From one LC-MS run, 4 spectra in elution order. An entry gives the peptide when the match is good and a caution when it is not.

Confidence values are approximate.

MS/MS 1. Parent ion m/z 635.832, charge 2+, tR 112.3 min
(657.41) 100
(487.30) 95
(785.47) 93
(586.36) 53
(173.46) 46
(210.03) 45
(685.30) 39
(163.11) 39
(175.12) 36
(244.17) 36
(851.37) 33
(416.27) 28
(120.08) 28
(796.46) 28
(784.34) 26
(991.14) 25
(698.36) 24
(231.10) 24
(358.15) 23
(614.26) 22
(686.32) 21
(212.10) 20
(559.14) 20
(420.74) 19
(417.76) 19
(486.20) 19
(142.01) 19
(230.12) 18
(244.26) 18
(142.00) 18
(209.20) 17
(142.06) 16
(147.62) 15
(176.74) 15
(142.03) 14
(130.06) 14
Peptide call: C[Pyro-carbamidomethyl]LTQQAVALQR
Confidence: likely, 70%
Alternative assignments: none
Peak labels: y1 at 175.12 | b3 at 358.15 | y3 at 416.27 | b4 at 486.20 | y4 at 487.30 | y5 at 586.36 | b5 at 614.26 | y6 at 657.41 | b6 at 685.30 | y7 at 785.47

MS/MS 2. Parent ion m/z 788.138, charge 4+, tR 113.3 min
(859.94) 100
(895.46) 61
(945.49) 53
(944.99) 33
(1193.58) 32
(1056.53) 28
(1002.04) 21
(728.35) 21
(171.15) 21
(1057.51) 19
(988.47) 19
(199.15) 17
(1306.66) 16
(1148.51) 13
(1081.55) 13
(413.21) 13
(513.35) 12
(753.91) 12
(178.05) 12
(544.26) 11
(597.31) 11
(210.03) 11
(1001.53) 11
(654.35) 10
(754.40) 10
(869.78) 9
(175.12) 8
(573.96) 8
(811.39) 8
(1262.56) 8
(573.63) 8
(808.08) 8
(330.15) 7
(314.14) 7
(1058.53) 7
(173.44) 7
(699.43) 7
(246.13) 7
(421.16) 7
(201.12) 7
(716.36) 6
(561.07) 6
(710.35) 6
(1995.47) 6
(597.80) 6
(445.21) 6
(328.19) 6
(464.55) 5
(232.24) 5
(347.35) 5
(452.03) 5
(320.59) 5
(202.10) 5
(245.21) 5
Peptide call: unidentified

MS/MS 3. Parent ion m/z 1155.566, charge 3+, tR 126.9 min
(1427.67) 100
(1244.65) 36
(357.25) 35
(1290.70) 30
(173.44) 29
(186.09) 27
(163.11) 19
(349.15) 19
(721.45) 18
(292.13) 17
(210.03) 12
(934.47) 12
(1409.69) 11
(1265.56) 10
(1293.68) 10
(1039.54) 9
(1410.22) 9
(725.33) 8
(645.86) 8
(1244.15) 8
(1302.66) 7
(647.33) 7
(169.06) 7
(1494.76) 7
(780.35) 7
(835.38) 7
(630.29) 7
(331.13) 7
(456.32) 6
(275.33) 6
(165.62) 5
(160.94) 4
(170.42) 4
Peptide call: GQYQGLSQDPN[Deamidated]SLSNLDQDLPNNMIHQVPIK
Confidence: long shot, 35%
Alternative assignments: GQYQGLSQDPNSLSN[Deamidated]LDQDLPNNMIHQVPIK [long shot, 35%]; GQYQGLSQDPNSLSNLDQ[Deamidated]DLPNNMIHQVPIK [long shot, 10%]
Localization is not certain.
Peak labels for the leading candidate: b2-17 at 169.06 | b2 at 186.09 | internal QY at 292.13 | b3 at 349.15 | y3 at 357.25 | y4 at 456.32 | b6-17 at 630.29 | y11^2+ at 645.86 | b6 at 647.33 | y6 at 721.45 | y22^2+ at 1244.65 | y11 at 1290.70 | y25^2+ at 1409.69 | y27^2+ at 1494.76

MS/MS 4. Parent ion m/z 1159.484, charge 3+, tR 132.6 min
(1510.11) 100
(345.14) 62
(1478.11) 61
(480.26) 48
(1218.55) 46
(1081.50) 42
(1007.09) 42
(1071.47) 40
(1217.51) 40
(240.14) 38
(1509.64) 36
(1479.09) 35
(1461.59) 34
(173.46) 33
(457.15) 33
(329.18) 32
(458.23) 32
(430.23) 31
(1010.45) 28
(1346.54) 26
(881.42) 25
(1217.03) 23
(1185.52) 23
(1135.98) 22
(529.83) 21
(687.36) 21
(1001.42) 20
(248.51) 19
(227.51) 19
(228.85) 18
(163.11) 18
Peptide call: LSGAEPDDEEYQ[Deamidated]EFEEM[Oxidation]LEHAESAQDFASR
Confidence: likely, 65%
Alternative assignments: LSGAEPDDEEYQEFEEM[Oxidation]LEHAESAQDFASR as its M+1 isotope [long shot, 25%]
Either deamidation, or the instrument picked a heavier isotope.
Peak labels for the leading candidate: b3-18 at 240.14 | b4 at 329.18 | internal SGAE at 345.14 | a5 at 430.23 | b5 at 458.23 | y4 at 480.26 | y8 at 881.42 | y9 at 1010.45 | y18^2+ at 1071.47 | y10 at 1081.50 | y19^2+ at 1135.98 | y20-64^2+ at 1185.52 | y20^2+ at 1217.51 | y11 at 1218.55 | y22^2+ at 1346.54 | y24^2+ at 1461.59 | y25-64^2+ at 1478.11 | y25^2+ at 1510.11

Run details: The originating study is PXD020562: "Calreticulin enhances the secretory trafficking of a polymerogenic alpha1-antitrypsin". The sample comes from Homo sapiens. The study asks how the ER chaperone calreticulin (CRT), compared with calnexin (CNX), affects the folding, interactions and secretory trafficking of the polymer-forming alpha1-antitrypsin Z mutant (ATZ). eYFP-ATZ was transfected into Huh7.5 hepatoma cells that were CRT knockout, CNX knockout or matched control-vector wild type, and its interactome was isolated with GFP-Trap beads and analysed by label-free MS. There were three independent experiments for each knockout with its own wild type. Experimental condition: strain: Huh7.5; material: hepatoma cells; treatment: transfected with eYFP-ATZ; extract: GFP-Trap pull-down of eYFP-ATZ. The enzyme used for digestion was trypsin. Fragmented using HCD.